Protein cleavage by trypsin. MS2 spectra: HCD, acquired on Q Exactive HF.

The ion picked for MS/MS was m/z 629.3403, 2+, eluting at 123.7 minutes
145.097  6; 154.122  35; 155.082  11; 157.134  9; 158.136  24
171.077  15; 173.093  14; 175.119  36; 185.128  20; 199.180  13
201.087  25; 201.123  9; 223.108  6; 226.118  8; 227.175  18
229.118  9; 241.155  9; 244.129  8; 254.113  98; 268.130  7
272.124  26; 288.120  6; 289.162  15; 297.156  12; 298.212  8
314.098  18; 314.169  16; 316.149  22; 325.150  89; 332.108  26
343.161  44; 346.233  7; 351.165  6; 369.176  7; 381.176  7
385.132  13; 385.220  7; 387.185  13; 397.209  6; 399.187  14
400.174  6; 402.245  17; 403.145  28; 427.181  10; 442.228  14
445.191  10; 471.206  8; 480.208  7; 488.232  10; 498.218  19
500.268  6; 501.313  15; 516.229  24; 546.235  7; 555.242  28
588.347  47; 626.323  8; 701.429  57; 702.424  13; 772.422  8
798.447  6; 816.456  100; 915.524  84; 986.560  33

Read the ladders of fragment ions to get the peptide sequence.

Precursor (2+) at m/z 629.3403: neutral mass 1256.666 Da.

y ions in order from the C-terminus, measured from water plus a proton (19.018):
y1 175.119: +156.101 = R
y2 289.162: +114.043 = N
y3 402.245: +113.083 = L/I
y4 501.313: +99.068 = V
y5 588.347: +87.034 = S
y6 701.429: +113.082 = L/I
y7 816.456: +115.027 = D
y8 915.524: +99.068 = V
y9 986.560: +71.036 = A
Spacing between the final y ion and MH+: 271.11 = possibly D + R

b ladder as read from the N-terminus, with a proton (1.007) as the base:
b? 171.077: +170.070 = a gap (residues unknown)
b? 272.124: +101.047 = T
b? 343.161: +71.037 = A
b? 442.228: +99.067 = V

Sequence with mass gaps: [170.070 Da]TAVDLSVLNR. L is written for L/I.

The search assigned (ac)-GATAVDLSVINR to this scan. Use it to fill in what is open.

170.070: (ac)-GA, 170.069 by calculation
The peptide's calculated mass is 1256.672 Da.

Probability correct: 99%
Annotated peaks:
145.10: int(AT-CO)
155.08: int(AT-H2O)
171.08: b2
173.09: int(AT)
175.12: y1
201.12: int(LS)
229.12: int(DL)
244.13: a3
254.11: b3-H2O
272.12: b3
289.16: y2
316.15: int(DLS)
325.15: b4-H2O
343.16: b4
385.22: y3-NH3
387.19: int(TAVD)
402.25: y3
442.23: b5
501.31: y4
588.35: y5
701.43: y6
798.45: y7-H2O
816.46: y7
915.52: y8
986.56: y9